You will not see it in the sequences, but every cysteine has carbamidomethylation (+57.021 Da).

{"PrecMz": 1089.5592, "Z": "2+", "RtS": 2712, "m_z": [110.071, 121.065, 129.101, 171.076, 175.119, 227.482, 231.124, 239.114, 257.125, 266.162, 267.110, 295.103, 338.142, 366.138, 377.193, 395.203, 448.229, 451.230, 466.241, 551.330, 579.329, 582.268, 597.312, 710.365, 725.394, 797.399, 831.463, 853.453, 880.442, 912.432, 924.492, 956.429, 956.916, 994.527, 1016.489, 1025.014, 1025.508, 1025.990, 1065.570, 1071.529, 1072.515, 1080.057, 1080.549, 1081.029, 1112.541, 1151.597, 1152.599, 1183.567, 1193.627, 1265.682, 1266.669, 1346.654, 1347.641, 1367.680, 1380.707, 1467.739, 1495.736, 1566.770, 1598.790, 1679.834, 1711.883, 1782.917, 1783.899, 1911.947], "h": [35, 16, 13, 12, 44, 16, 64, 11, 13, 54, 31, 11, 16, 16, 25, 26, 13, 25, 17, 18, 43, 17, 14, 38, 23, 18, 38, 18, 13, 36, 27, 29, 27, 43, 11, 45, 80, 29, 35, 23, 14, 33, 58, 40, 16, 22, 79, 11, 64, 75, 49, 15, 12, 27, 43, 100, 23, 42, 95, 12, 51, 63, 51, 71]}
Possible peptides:
  KHEALMSDLSAYGSSIQALR isolated at M+1: good
Elemental formula: C93H153N27O31S
Theoretical neutral mass: 2176.0947 Da
Backbone bonds with an ion: 13 of 19
Measured neutral mass: 2177.104 Da (M+1 peak)
Order not fixed by the main ion series: G13-L19
Fragment assignments: 175.12 y1 | 831.46 y8 | 994.53 y9 | 1065.57 y10 | 1152.60 y11 | 1265.68 y12 | 1380.71 y13 | 1467.74 y14 | 1598.79 y15 | 1711.88 y16 | 1782.92 y17 | 1911.95 y18 | 1025.01 y19²⁺ | 266.16 b2 | 395.20 b3 | 466.24 b4 | 579.33 b5 | 710.37 b6 | 797.40 b7 | 912.43 b8 | 1025.51 b9 | 1112.54 b10 | 1183.57 b11 | 1346.65 b12 | 1016.49 y19-NH3²⁺ | 377.19 b3-H2O | 448.23 b4-H2O | 551.33 a5 | 1080.06 parent-H2O²⁺ | 1080.55 parent-NH3²⁺ | 239.11 int HE-CO | 267.11 int HE | 451.23 int HEAL | 110.07 H immonium

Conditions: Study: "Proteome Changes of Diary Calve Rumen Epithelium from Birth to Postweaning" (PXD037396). The sample was sourced from Bos taurus. Recorded for this sample: strain: Holstein; material: rumen epithelium. Digested with trypsin. Precursors were fragmented using HCD; instrument: Q Exactive HF.